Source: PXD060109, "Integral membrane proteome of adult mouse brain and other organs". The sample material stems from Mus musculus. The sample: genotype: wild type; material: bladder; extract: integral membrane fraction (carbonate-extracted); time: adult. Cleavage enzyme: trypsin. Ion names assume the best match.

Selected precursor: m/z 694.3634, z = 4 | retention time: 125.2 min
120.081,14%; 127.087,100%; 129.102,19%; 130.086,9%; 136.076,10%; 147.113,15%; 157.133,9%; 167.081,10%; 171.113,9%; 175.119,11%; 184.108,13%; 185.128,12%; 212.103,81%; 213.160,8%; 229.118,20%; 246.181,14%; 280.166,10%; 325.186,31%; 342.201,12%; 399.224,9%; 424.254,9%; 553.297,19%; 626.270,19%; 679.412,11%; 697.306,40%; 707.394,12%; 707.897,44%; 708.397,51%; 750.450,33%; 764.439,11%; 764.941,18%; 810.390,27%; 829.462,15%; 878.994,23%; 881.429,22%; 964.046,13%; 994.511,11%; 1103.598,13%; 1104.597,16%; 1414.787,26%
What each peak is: y1 175.119 | y4 626.270 | y5 697.306 | y6 810.390 | y7 881.429 | y8 994.511 | b7 679.412 | b8 750.450 | b2-H2O 167.081 | immonium Y 136.076
Candidate sequences:
1. SPKPVVAAISGSC(cam)LGGGLELAIAC(cam)QYR, probability 90%
Elemental formula: C120H200N34O37S2 | Calculated mass: 2773.4255 Da | Share of listed intensity explained: 23% | Cleavages seen: 8 of 26 | Taxon: Mus musculus | Neutral mass: 2773.424 Da | Residues whose order the peaks leave open: S1-A7, I9-E19, C24-Y26